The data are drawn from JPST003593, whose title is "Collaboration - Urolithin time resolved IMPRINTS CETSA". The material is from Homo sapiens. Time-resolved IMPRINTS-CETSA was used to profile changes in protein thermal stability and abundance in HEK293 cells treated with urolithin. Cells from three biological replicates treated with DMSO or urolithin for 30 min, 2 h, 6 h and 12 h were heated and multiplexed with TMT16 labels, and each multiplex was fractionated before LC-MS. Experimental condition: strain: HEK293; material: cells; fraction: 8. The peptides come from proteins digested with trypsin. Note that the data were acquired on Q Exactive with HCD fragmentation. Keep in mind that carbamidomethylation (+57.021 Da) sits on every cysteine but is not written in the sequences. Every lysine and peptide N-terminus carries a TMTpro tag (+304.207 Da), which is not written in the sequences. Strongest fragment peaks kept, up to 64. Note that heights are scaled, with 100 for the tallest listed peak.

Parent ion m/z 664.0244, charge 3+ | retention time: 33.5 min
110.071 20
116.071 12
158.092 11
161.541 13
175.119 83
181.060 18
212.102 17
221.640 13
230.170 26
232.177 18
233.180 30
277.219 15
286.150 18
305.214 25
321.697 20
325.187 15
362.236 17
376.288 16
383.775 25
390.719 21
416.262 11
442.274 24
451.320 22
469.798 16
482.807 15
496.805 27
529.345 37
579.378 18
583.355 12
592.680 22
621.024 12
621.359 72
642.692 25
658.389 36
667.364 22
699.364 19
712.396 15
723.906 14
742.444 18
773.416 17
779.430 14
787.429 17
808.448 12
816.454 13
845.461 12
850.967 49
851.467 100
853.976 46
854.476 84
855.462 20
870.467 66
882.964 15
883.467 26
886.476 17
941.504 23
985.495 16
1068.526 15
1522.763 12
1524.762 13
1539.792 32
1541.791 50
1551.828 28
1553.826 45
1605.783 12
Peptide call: GKM[Oxidation]DM[Oxidation]EEIIQR
Chance of being right: 90%
Modified residues: oxidation on M3 and oxidation on M5; Formula: C71[13C]14H146N18[15N]4O27S2; Error: -0.3 ppm; Share of listed intensity explained: 22%; From protein: Polyadenylate-binding protein-interacting protein 1 (PAIP1, Q9H074); Neutral mass: 1989.051 Da
Matched peaks: y1+ = 175.12 | y7-CH4SO+ = 870.47 | y4+ = 529.35 | y5+ = 658.39 | precursor-CH4SO+++ = 642.69 | whole tag = 305.21 | y2-NH3+ = 286.15 | b1+ = 362.24 | y6+ = 787.43 | y8-CH4SO+ = 985.50 | y1-NH3+ = 158.09 | y3+ = 416.26